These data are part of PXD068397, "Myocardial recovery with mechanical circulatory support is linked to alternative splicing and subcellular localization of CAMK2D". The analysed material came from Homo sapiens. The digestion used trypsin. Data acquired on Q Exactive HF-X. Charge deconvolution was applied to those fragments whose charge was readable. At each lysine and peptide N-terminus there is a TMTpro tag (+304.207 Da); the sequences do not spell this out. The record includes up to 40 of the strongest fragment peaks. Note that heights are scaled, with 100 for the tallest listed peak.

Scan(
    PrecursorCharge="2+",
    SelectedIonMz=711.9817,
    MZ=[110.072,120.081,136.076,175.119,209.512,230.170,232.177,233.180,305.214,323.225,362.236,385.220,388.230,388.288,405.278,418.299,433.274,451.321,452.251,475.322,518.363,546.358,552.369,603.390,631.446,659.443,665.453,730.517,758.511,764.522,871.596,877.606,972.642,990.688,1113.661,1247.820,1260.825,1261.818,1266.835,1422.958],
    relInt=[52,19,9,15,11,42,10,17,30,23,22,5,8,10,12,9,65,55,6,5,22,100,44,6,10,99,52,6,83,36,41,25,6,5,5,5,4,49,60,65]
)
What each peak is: 451.321 y1 +K, 552.369 y2 +T, 665.453 y3 +L, 764.522 y4 +V, 877.606 y5 +I, 990.688 y6 +I, 362.236 b1 +G, 433.274 b2 +A, 546.358 b3 +I, 659.443 b4 +I, 758.511 b5 +V, 871.596 b6 +L, 972.642 b7 +T, 405.278 a2, 518.363 a3, 631.446 a4, 730.517 a5, 1422.958 p, 305.214 whole tag
Putative peptide: GAIIVLTK
Reliability: 0.99
Modified residues: only the fixed ones; Calculated mass: 1421.9467 Da; Error: +1.5 ppm; Explained intensity: 68%; Bond coverage: 7 of 7; Source protein: Pyruvate kinase PKM (PKM, P14618); Position in protein: 426-433; Species: Homo sapiens; Neutral mass: 1421.949 Da; Specificity: one end was not made by the enzyme; Order taken from the database: none